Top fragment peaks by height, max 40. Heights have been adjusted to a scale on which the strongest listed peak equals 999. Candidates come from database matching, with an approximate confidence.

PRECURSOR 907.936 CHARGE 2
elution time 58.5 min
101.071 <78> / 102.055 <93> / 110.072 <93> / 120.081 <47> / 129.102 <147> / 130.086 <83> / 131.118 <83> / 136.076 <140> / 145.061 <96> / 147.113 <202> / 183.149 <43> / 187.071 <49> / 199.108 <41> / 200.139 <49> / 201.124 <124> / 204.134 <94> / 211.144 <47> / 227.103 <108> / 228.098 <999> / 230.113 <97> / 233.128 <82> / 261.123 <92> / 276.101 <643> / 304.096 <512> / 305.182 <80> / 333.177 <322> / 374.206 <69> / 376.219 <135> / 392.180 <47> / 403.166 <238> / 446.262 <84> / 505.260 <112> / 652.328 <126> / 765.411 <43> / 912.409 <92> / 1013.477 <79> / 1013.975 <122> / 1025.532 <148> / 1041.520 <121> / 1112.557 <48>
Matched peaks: 101.071 = imm(Q), 102.055 = imm(E), 120.081 = imm(F), 129.102 = y1-18, 130.086 = y1-17, 136.076 = imm(Y), 145.061 = a1, 147.113 = y1, 201.124 = internal VT, 204.134 = y2, 230.113 = internal TQ, 233.128 = internal PY-28, 261.123 = internal PY, 276.101 = a2, 304.096 = b2, 305.182 = y3, 374.206 = internal PYL, 376.219 = y4, 403.166 = b3, 505.260 = y5, 652.328 = y6, 765.411 = y7, 1025.532 = y9, 1112.557 = y10
Shortlist: {"(+57.02)-DMVTQASPYLFEATGK": "65%"}

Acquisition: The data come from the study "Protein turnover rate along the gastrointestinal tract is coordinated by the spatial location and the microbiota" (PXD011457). Organism of origin: Mus musculus. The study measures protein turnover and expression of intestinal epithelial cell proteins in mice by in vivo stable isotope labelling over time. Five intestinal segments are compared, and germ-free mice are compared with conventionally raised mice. Sample details: treatment: germ-free. The proteins had been digested by trypsin. MS/MS fragmentation: HCD.